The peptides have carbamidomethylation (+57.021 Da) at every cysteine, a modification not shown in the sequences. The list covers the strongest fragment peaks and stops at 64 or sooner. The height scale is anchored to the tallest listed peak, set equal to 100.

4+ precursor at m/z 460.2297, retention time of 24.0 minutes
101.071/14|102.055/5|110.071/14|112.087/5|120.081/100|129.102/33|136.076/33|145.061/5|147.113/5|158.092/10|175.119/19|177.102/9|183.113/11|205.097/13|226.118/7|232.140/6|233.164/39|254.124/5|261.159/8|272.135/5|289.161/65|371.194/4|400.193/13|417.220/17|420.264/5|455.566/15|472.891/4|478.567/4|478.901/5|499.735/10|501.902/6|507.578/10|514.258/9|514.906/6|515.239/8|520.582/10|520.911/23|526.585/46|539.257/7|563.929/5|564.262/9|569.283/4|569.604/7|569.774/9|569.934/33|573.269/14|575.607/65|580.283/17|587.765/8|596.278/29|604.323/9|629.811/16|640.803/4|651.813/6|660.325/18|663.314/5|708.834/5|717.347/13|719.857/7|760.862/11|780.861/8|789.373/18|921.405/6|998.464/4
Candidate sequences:
  IFGSNKNRPEDYQGGR, probability 0.99
Modified residues: none
Elemental formula: C78H120N26O26
Theoretical neutral mass: 1836.8867 Da
Backbone bonds with an ion: 13 of 15
Source protein: Protein disulfide-isomerase A6 (PDIA6, Q15084)
Organism: Homo sapiens
Precursor neutral mass: 1836.890 Da
Fragment matches:
120.08: immonium F
289.16: y3
575.61: y15+++
526.59: y14+++
233.16: a2
136.08: immonium Y
596.28: y10++
175.12: y1
789.37: y14++
660.33: y11++
417.22: y4
580.28: y5
629.81: b11++
101.07: immonium Q
205.10: int. FG
400.19: y4-NH3
717.35: y12++
760.86: y13++
158.09: y1-NH3
507.58: y13+++
177.10: int. FG-CO
780.86: y14-NH3++
261.16: b2
587.77: y10-NH3++
539.26: y9++
232.14: y2
651.81: y11-NH3++
921.41: y8
102.06: immonium E
272.14: y3-NH3
112.09: immonium R-NH3
708.83: y12-NH3++
478.90: y12+++ 13C
145.06: int. GS
478.57: y12+++

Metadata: Taxon: Homo sapiens. Proteolytic enzyme: trypsin. The peptide ions were fragmented by HCD.